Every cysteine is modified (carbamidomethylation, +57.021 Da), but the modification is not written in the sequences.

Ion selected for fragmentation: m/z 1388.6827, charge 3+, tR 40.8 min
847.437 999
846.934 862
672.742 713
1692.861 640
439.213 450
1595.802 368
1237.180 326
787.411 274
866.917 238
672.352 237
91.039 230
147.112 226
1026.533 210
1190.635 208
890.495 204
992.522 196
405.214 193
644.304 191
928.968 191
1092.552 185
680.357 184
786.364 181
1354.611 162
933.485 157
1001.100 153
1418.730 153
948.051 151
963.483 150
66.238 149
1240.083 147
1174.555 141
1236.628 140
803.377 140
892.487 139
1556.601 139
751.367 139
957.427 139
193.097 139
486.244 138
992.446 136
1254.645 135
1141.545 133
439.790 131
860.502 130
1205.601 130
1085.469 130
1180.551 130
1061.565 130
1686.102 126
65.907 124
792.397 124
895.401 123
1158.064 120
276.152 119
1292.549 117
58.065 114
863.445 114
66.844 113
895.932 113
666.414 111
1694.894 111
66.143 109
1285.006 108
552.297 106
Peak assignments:
y1 +K	147.112
y2 +E	276.152
y3 +Y	439.213
y4 +I	552.297
y5 +Q	680.357
y7 +PI	890.495
y13	1595.802
y14 +P	1692.861
y14^2	846.934
y20^2	1158.064
b14^2	787.411
b11-NH3^2	644.304
a2	193.097
internal-QIY	405.214
y14^2 13C	847.437
Peptide matches:
#1 GYNKAVDWWALGVLIYEMAAGYPPFFADQPIQIYEK - highly likely
Modified residues: none
Precursor error: -6.7 ppm
Matched intensity: 39%
Neutral mass: 4163.026 Da
Order not shown by the fragments: G1-L14, I15-Y16, E17-Y22, P24-Q29, P30-I31

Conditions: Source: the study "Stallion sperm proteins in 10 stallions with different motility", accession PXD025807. The sample was prepared from Equus caballus. Experimental condition: material: spermatozoa; method: reversed-phase UHPLC, positive ESI, Q-TOF, auto MS/MS, label-free. The proteins underwent trypsin digestion. Precursors were fragmented using CID.